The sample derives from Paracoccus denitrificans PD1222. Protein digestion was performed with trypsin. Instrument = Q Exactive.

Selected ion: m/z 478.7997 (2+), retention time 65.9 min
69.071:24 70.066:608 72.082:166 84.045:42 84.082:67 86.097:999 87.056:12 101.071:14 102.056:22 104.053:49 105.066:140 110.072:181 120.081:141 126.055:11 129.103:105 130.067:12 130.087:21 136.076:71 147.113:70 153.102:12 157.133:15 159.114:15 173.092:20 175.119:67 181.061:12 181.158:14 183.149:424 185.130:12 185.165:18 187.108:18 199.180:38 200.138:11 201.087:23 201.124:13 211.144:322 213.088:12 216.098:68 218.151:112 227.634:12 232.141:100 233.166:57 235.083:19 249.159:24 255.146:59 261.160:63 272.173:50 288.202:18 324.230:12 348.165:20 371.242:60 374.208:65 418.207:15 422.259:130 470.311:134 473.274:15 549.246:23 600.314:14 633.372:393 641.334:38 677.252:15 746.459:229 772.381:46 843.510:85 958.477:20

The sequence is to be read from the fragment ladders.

The neutral mass is 955.585 Da for the 2+ precursor at m/z 478.7997.

y-ion ladder, read starting at the C-terminus, from H2O plus a proton (19.018):
y1 175.119: +156.101 = R
y2 272.173: +97.054 = P
y3 371.242: +99.069 = V
y4 470.311: +99.069 = V
y5 633.372: +163.061 = Y
y6 746.459: +113.087 = L/I
y7 843.510: +97.051 = P
Gap from the last y ion to MH+: 113.08 = L/I

b fragments, read from the N-terminus, starting with one proton (1.007):
b2 211.144: +210.137 = perhaps L/I + P (order unknown)
b3 324.230: +113.086 = L/I

The spectrum is assigned to IPLYVVPR, calculated mass 955.585 Da. These steps cannot tell L from I.

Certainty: confident
Peak identities: {"y1+ +R": 175.119, "y2+ +P": 272.173, "y3+ +V": 371.242, "y4+ +V": 470.311, "y5+ +Y": 633.372, "y6+ +L": 746.459, "y7+ +P": 843.510, "y7++": 422.259, "b2+ +IP": 211.144, "b3+ +L": 324.230, "y2-NH3+": 255.146, "a2+": 183.149, "PLY internal": 374.208, "PLYV internal": 473.274, "imm(P)": 70.066, "imm(V)": 72.082, "imm(L/I)": 86.097, "imm(Y)": 136.076}